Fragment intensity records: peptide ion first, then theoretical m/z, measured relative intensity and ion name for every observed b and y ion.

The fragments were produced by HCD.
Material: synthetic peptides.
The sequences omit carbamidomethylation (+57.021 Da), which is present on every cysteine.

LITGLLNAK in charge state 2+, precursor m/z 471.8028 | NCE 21
716.430;999 <y7>,
227.175;320 <b2>,
615.382;110 <y6>,
328.223;50 <b3>,
358.719;50 <y7(2+)>,
829.514;40 <y8>,
445.277;30 <y4>,
415.261;20 <y8(2+)>,
558.361;20 <y5>,
332.193;10 <y3>,
385.245;10 <b4>

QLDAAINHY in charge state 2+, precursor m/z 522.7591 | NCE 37
319.140;999 <y2>,
433.183;568 <y3>,
617.304;375 <y5>,
803.368;272 <y7>,
546.267;250 <y4>,
688.341;170 <y6>,
242.150;68 <b2>,
182.081;57 <y1>,
357.177;34 <b3>,
432.222;34 <b8(2+)>,
916.452;34 <y8>

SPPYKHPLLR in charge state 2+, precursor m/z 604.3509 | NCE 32
1023.610;999 <y8>,
560.835;679 <y9(2+)>,
635.399;440 <y5>,
185.092;390 <b2>,
512.309;360 <y8(2+)>,
498.340;350 <y4>,
926.557;260 <y7>,
763.494;190 <y6>,
175.119;180 <y1>,
282.145;110 <b3>,
445.208;60 <b4>,
573.303;60 <b5>,
288.203;30 <y2>,
318.203;30 <y5(2+)>,
710.362;20 <b6>

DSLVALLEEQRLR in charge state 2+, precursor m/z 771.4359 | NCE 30
713.922;999 <y12(2+)>,
316.150;240 <b3>,
175.119;170 <y1>,
486.256;170 <b5>,
415.219;140 <b4>,
572.363;140 <y4>,
613.864;100 <y10(2+)>,
599.340;80 <b6>,
684.380;80 <b12(2+)>,
943.532;80 <y7>,
1127.653;80 <y9>,
701.405;70 <y5>,
830.448;70 <y6>,
1056.616;60 <y8>,
1367.753;60 <b12>,
564.330;50 <y9(2+)>,
670.406;50 <y11(2+)>,
528.812;30 <y8(2+)>,
712.424;30 <b7>,
1254.669;30 <b11>,
203.066;20 <b2>,
288.203;20 <y2>,
841.467;20 <b8>

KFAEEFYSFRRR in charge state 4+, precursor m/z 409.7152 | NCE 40
175.119;999 <y1>,
442.746;410 <y6(2+)>,
361.214;320 <y5(2+)>,
516.280;170 <y7(2+)>,
347.208;120 <b3>,
476.250;70 <b4>,
276.171;60 <b2>,
580.802;60 <y8(2+)>,
317.698;50 <y4(2+)>,
680.841;50 <y10(2+)>,
295.500;40 <y6(3+)>,
605.293;40 <b5>,
212.135;30 <y4(3+)>,
244.164;20 <y3(2+)>,
344.523;20 <y7(3+)>,
503.253;20 <y11(3+)>